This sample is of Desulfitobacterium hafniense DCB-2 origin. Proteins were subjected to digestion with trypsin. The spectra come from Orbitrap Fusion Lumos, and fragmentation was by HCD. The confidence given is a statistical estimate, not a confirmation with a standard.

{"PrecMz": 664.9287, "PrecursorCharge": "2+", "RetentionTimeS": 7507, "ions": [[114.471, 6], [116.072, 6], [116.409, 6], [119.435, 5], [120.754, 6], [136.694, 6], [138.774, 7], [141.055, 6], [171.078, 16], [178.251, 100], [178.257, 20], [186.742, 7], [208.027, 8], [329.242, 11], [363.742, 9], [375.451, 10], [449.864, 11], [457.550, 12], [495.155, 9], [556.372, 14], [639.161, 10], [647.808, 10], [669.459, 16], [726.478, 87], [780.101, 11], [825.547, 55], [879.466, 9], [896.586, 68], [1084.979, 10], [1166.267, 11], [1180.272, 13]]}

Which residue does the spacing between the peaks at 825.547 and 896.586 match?
The separation is 71.039, consistent with alanine (A) at residue mass 71.037.

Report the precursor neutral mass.
Evaluating 2 × (m/z − 1.00728) gives 1327.843 Da.

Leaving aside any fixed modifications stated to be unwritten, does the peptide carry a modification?
Yes. Reportable: a TMT 6/10/11-plex tag on the N-terminus.

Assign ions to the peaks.
b1 +(tmt)-V (329.242), b4 +LGG (556.372), b5 +L (669.459), b6 +G (726.478), b7 +V (825.547), b8 +A (896.586)

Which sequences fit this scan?
(tmt)-VLGGLGVAILST 0.99

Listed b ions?
b1, b4, b5, b6, b7 and b8.

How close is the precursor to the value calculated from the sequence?
Theoretical m/z = 664.9212, thus error = +11.3 ppm.